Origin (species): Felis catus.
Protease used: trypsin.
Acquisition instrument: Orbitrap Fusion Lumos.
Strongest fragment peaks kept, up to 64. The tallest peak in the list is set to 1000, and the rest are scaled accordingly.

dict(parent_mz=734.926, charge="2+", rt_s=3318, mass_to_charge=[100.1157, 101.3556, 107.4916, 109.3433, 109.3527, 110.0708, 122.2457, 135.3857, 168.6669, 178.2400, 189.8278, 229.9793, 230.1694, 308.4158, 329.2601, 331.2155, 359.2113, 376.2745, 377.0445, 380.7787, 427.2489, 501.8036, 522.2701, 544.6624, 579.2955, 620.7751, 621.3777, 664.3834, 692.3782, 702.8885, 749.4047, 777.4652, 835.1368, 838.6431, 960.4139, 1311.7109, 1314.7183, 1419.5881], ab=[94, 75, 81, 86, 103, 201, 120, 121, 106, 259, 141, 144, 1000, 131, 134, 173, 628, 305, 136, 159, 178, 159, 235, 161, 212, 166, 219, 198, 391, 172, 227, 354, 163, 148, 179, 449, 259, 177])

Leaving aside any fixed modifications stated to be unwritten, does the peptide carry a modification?
Yes. Present: a TMT 6/10/11-plex tag on the N-terminus and a TMT 6/10/11-plex tag on K10.

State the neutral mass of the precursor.
Subtract 1.00728 from the m/z and multiply the result by 2: 1467.837 Da.

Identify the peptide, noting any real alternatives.
- [TMT6plex]-EYGIGVGSTK[TMT6plex]: 0.99

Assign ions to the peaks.
376.2745: y1, 621.3777: y4, 777.4652: y6, 359.2113: b1, 522.2701: b2, 579.2955: b3, 692.3782: b4, 749.4047: b5, 331.2155: a1, 664.3834: a4, 230.1694: cleaved tag

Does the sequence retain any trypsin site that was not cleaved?
None.